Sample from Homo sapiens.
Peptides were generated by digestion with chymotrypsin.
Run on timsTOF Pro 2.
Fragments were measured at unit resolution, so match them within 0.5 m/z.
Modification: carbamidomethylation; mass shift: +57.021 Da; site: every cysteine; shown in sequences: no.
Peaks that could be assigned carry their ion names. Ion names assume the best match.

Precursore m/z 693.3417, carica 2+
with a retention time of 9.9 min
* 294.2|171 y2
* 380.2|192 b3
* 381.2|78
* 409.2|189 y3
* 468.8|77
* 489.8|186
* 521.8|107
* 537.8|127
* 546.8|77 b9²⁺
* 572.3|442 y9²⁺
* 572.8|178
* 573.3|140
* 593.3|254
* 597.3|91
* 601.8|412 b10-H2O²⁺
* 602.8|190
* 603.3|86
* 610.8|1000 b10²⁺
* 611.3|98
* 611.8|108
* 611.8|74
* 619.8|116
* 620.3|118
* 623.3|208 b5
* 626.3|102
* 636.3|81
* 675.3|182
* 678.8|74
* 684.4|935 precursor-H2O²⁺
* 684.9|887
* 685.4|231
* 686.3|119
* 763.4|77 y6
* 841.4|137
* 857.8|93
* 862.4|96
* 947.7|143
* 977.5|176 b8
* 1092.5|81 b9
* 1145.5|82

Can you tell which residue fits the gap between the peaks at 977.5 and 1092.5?
Gap: 115.0 | Match: aspartate (D) | Residue mass: 115.0

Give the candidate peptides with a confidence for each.
ELHSRPEQDKF (0.99)